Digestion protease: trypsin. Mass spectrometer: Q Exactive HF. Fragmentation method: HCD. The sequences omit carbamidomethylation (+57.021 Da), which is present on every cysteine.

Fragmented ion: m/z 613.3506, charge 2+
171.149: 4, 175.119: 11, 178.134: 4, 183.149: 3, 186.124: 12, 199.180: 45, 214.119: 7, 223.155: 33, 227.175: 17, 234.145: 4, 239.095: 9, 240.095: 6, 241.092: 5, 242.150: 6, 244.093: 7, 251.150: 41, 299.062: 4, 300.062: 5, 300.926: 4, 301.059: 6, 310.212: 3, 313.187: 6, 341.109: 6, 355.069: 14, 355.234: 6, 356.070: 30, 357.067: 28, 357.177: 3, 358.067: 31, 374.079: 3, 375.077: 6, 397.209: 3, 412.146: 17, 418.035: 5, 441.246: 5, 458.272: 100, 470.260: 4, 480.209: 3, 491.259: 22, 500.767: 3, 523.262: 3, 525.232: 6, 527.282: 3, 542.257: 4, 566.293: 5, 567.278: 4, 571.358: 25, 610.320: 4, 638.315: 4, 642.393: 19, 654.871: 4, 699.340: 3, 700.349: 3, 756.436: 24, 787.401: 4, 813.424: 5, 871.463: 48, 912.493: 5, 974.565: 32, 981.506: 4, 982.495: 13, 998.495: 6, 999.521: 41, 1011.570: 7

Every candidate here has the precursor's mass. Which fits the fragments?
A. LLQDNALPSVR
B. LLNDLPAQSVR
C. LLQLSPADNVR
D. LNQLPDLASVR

A, that is, LLQDNALPSVR.

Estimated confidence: 0.99
Assignments: 458.27: y4+, 871.46: y8+, 199.18: a2+, 999.52: y9+, 571.36: y5+, 756.44: y7+, 491.26: y9-H2O++, 642.39: y6+, 227.18: b2+, 982.50: y9-NH3+, 175.12: y1+, 244.09: QD internal, 313.19: y6-NH3++, 355.23: b3+, 242.15: LQ internal, 441.25: y4-NH3+, 566.29: b5-H2O+, 638.32: b6-NH3+, 981.51: y9-H2O+, 470.26: b4+, 567.28: b5-NH3+, 357.18: LQD internal